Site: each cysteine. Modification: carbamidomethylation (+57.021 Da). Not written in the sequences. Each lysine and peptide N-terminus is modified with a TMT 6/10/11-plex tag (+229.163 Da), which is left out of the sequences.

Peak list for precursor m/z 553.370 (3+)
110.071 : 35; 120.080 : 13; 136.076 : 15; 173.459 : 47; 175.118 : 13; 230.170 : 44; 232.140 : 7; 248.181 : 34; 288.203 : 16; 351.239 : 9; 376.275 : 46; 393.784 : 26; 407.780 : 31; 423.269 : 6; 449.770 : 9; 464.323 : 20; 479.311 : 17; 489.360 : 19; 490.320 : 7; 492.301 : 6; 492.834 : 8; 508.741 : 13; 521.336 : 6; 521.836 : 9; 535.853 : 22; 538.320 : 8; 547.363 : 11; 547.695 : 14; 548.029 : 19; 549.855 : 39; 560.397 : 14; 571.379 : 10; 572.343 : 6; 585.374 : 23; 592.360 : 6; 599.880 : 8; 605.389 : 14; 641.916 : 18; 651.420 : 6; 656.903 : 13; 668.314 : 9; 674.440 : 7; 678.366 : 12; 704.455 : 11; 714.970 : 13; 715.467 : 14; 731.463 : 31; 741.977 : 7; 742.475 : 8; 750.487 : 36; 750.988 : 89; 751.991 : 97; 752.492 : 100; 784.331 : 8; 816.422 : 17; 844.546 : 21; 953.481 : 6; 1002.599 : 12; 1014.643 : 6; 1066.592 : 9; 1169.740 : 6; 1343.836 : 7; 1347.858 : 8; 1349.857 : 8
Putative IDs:
1) GKGILGNAIK, probability 99%
Intensity explained: 31% | Bond coverage: 8 of 9 | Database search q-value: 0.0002 | Protein: Phospholipid hydroperoxide glutathione peroxidase GPX4 (GPX4, P36969) | Species: Homo sapiens
Ions assigned: 376.275 -> y1, 489.360 -> y2, 560.397 -> y3, 674.440 -> y4, 731.463 -> y5, 844.546 -> y6, 1014.643 -> y8, 351.239 -> b3 2+, 407.780 -> b4 2+, 464.323 -> b5 2+, 492.834 -> b6 2+, 549.855 -> b7 2+, 1169.740 -> b8, 585.374 -> b8 2+, 641.916 -> b9 2+, 547.363 -> parent-H2O 3+, 547.695 -> parent-NH3 3+, 230.170 -> intact tag, 548.029 -> parent-NH3 3+ isotope
Looks chimeric with: VYIVHGVQEDLR [z=3] - 175.118 -> y1, 288.203 -> y2, 492.301 -> b2, 605.389 -> b3, 704.455 -> b4, 816.422 -> y7, 953.481 -> y8

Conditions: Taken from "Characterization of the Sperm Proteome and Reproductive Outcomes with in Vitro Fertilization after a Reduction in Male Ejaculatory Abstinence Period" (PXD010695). The sample was prepared from Homo sapiens. Conditions of this sample: material: sperm from semen; clinical group: normal. Proteins were digested with trypsin. Measured on Orbitrap Fusion (HCD).